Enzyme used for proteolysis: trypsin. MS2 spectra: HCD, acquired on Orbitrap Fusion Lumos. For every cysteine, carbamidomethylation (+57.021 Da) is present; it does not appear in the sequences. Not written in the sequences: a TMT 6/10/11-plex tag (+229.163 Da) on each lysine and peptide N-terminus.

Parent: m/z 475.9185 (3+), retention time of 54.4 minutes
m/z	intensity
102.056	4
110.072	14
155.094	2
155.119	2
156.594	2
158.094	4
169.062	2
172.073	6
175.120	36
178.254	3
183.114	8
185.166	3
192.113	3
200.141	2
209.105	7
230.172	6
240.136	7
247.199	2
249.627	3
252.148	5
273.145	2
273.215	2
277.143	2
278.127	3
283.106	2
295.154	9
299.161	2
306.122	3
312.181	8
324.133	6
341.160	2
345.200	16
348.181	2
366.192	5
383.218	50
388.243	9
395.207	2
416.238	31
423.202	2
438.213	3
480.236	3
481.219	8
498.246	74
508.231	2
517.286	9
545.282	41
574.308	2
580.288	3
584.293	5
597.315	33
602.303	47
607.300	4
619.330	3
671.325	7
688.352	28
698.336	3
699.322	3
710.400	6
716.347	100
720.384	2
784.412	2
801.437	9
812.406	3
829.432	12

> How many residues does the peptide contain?
Residue count: 11.

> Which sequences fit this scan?
DAEGNLVDAHR
Assignment confidence: 0.99

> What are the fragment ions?
716.347 is b5; 498.246 is y4; 383.218 is y3; 602.303 is b4; 545.282 is b3; 175.120 is y1; 597.315 is y5; 416.238 is b2; 688.352 is a5; 345.200 is b1; 110.072 is imm H; 829.432 is b6; 517.286 is a3; 295.154 is y2-NH3; 801.437 is a6; 388.243 is a2; 312.181 is y2; 481.219 is y4-NH3; 209.105 is int(AH); 230.172 is tag ion; 710.400 is y6; 324.133 is int(DAH); 172.073 is int(GN); 584.293 is b4-H2O; 366.192 is y3-NH3; 158.094 is y1-NH3; 102.056 is imm E; 192.113 is y3++; 812.406 is b6-NH3; 580.288 is y5-NH3; 699.322 is b5-NH3; 698.336 is b5-H2O; 249.627 is y4++; 480.236 is y4-H2O; 156.594 is y2++; 574.308 is a4; 299.161 is y5++; 423.202 is int(VDAH)

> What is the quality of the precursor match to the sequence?
m/z (calc) = 475.9143; error = +8.8 ppm.